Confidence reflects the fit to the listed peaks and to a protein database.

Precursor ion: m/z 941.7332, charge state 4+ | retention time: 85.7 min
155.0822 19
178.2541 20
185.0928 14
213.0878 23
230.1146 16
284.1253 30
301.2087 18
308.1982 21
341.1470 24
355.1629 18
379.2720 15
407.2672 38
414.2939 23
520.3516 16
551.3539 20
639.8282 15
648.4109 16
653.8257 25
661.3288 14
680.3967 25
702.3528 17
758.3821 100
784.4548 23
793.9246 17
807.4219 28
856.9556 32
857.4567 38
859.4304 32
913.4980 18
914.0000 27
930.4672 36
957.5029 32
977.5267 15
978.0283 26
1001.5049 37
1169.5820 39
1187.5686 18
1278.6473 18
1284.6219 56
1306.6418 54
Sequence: [+229.1629]-AIHESW[+3.9949]PDHPPIVIQVSPDQPGEAATPGTGSPSR (good)
Modifications: a TMT 6/10/11-plex tag on the N-terminus and oxidation to kynurenine on W6
Monoisotopic mass: 3762.8805 Da
Mass error: +6.2 ppm
Intensity explained: 90%
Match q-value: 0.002
Source protein: Ferredoxin (Dhaf_3403, B8FPI9)
Species: Desulfitobacterium hafniense
Stretches of unproven order: S5-W6, P7-D8, P11-I12, V16-Q20, G22-E23, G28-R34
Interpreted peaks: internal-PG 155.0822; internal-SP 185.0928; internal-PD 213.0878; internal-PGE 284.1253; b1 301.2087; internal-PPI 308.1982; internal-PDQ 341.1470; internal-PGEA 355.1629; internal-PPIV 407.2672; b2 414.2939; internal-PPIVI 520.3516; b3 551.3539; internal-PPIVIQ 648.4109; b9²⁺ 653.8257; y7 661.3288; b4 680.3967; b10²⁺ 702.3528; y8 758.3821; b12²⁺ 807.4219; b13²⁺ 856.9556; b13²⁺+i 857.4567; y9 859.4304; b14²⁺ 913.4980; b14²⁺+i 914.0000; y10 930.4672; b6 957.5029; b15²⁺ 977.5267; b15²⁺+i 978.0283; y11 1001.5049; b8 1169.5820; y13 1187.5686; a9 1278.6473; y14 1284.6219; b9 1306.6418

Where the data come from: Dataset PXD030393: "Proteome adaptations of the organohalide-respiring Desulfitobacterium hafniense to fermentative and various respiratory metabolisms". The biological material was derived from Desulfitobacterium hafniense DCB-2. Conditions of this sample: strain: DCB-2; material: cells; extract: OFF-Gel peptide fraction; fraction: 03. Protease used: trypsin. For these measurements the instrument was Orbitrap Fusion Lumos and fragmentation was done by HCD.